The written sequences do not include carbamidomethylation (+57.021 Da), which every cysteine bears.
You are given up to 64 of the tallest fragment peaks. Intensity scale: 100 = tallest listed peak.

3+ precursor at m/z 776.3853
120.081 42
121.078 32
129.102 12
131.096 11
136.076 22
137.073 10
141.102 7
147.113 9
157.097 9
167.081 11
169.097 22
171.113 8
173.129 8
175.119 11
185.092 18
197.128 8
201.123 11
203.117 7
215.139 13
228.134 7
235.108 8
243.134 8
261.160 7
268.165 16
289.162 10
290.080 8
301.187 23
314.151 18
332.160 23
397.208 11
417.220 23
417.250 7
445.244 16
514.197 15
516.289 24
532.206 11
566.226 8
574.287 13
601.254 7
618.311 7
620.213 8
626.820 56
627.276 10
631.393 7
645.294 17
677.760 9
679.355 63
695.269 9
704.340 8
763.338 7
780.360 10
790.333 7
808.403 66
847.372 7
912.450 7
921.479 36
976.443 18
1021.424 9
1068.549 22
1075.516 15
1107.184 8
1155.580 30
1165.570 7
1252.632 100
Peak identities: 175.12 is y1; 289.16 is y2; 417.22 is y3; 516.29 is y4; 679.36 is y5; 921.48 is y7; 1068.55 is y8; 1155.58 is y9; 1252.63 is y10; 626.82 is y10^2; 243.13 is b2; 532.21 is b4; 645.29 is b5; 976.44 is b8; 1075.52 is b9; 618.31 is y10-17^2; 514.20 is b4-18; 627.28 is b5-18; 215.14 is a2; 141.10 is int PA-28; 157.10 is int PS-28; 167.08 is int PS-18; 169.10 is int PA; 171.11 is int AV; 185.09 is int PS; 197.13 is int VP; 228.13 is int VQ; 235.11 is int SF; 261.16 is int FL; 268.17 is int PAV; 290.08 is int EC; 332.16 is int YPA; 445.24 is int LYPA; 566.23 is int ECLY; 574.29 is int PSFLE; 120.08 is immonium F; 136.08 is immonium Y
Likeliest peptide: EIECLYPAVPSFLEYVQNR
Match probability: 99%
Modified residues: only the fixed ones | Formula: C106H159N25O32S | Intensity explained: 69% | Bonds covered: 13 of 18 | Protein match: Ubiquitin C-terminal hydrolase 12 (UBP12, Q9FPT1) | Precursor neutral mass: 2326.134 Da | Residues whose order the peaks leave open: E1-I2, E3-C4, Y6-A8, L13-E14

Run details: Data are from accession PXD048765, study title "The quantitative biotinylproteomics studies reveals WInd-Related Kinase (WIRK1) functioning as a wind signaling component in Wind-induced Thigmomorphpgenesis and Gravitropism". Biological source: Arabidopsis thaliana. Conditions of this sample: material: aerial parts; treatment: wind 4 m/s for 5 min; genotype: MKK1-TurboID transgenic. The mass spectrometer used for acquisition was Orbitrap Fusion Lumos.